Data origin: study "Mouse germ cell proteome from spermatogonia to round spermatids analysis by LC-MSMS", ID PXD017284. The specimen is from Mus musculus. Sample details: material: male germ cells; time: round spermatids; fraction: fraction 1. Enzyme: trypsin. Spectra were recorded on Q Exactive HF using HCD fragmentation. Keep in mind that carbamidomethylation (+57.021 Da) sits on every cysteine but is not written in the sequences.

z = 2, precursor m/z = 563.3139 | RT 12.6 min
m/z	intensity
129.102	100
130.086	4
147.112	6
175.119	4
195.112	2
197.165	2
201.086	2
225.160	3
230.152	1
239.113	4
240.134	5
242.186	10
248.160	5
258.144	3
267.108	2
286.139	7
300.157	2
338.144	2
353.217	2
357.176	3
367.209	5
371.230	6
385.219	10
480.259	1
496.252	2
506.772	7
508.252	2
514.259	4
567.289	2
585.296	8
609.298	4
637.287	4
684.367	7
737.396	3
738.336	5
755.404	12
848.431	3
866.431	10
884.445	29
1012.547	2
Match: LKEAVAEHTK [very strong, 99%]
PTMs: none | Calculated monoisotopic mass: 1124.6190 Da | Taxon: Mus musculus | Observed mass: 1124.613 Da
Ion assignments:
- y1 +K, 147.112
- y2 +T, 248.160
- y3 +H, 385.219
- y4 +E, 514.259
- y5 +A, 585.296
- y6 +V, 684.367
- y7 +A, 755.404
- y8 +E, 884.445
- y9 +K, 1012.547
- y9^2, 506.772
- b2 +LK, 242.186
- b3 +E, 371.230
- y1-H2O, 129.102
- y1-NH3, 130.086
- y2-H2O, 230.152
- y3-H2O, 367.209
- y4-H2O, 496.252
- y5-H2O, 567.289
- y7-H2O, 737.396
- y8-H2O, 866.431
- b2-NH3, 225.160
- b3-H2O, 353.217
- int(EA), 201.086
- int(HT), 239.113
- int(KE-H2O), 240.134
- int(KE), 258.144
- int(EH), 267.108
- int(EAV), 300.157
- int(AEH), 338.144